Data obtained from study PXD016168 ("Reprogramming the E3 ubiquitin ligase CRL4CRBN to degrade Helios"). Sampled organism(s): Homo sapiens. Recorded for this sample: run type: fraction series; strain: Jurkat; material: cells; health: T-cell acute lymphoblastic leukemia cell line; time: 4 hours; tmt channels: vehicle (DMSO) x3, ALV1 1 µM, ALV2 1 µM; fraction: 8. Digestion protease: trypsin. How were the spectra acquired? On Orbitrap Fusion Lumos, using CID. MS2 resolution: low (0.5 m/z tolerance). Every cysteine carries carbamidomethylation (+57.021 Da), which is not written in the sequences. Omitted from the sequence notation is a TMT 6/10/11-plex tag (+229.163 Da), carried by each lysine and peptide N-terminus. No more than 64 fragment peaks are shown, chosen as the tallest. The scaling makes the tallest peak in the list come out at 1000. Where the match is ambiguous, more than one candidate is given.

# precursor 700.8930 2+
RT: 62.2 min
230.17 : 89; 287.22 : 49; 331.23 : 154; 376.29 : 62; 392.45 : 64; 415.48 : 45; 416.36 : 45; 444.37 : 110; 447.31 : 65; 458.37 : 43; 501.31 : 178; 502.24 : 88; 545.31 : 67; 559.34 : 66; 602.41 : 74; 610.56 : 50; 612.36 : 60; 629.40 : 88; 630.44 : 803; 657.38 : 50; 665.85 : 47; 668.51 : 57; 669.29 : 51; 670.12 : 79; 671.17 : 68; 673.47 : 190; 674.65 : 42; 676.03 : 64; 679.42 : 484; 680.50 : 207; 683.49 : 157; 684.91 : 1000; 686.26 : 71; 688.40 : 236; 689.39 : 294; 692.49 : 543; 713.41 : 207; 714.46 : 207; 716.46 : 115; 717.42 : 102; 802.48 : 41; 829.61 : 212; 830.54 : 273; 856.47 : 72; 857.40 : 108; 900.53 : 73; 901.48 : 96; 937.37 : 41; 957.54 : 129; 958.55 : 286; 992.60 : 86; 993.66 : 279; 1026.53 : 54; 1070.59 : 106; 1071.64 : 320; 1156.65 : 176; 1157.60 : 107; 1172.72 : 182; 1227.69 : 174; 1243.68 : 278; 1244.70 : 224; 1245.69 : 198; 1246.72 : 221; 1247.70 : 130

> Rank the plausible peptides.
1. TITGNIYYAR: 0.99

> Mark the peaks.
856.47 [y7] | 957.54 [y8] | 1070.59 [y9] | 331.23 [b1] | 444.37 [b2] | 545.31 [b3] | 602.41 [b4] | 716.46 [b5] | 829.61 [b6] | 992.60 [b7] | 688.40 [a5]

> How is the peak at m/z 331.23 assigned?
The identity of the m/z 331.23 peak is b1: the first residue (T), charge 1+.